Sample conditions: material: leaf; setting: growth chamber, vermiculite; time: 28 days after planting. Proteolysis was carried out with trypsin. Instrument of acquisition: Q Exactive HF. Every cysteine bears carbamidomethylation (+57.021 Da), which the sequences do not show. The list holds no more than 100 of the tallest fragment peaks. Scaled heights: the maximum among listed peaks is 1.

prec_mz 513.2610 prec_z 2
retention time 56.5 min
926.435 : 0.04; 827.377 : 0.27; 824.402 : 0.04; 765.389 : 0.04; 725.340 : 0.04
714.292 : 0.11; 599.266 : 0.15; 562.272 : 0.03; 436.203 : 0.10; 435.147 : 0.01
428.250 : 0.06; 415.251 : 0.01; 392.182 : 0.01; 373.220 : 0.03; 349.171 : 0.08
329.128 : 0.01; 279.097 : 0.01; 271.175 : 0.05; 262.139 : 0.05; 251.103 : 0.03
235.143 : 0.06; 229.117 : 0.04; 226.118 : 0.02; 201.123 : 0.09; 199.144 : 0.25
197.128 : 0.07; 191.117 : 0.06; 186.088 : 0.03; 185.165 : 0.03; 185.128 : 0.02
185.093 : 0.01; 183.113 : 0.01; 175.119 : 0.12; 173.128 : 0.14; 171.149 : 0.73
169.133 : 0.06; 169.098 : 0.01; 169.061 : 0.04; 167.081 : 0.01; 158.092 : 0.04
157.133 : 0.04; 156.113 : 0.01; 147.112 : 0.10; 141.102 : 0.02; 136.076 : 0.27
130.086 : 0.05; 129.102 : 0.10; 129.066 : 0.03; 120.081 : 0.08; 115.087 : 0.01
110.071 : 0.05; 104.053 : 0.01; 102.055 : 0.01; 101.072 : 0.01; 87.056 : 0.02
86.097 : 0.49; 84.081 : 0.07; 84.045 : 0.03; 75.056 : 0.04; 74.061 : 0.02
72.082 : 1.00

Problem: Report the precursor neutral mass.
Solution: Neutral mass: 1024.507 Da; formula: (m/z − 1.00728) × 2.

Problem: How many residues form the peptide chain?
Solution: 9 residues long.

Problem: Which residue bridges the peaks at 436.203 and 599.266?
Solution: With a residue mass of 163.063, tyrosine (Y) matches the gap of 163.063.

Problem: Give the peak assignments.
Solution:
ion	m/z
immonium V	72.082
immonium K-NH3	84.081
immonium L/I	86.097
y1-H2O	129.102
y1-NH3	130.086
immonium Y	136.076
y1	147.112
a2	171.149
b2	199.144
int LD-CO	201.123
int LD	229.117
int YS	251.103
y2	262.139
int DY	279.097
y3	349.171
int LDY	392.182
y4	436.203
y5	599.266
y6	714.292
y7	827.377

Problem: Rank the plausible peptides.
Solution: VVLDYSSDK (99%)

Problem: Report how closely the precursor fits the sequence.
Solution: That is an error of -0.2 ppm, since the calculated m/z is 513.2611.

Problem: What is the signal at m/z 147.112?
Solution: m/z 147.112 is due to y1, that is, the last residue (K), charge 1+.

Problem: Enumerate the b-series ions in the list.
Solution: b2.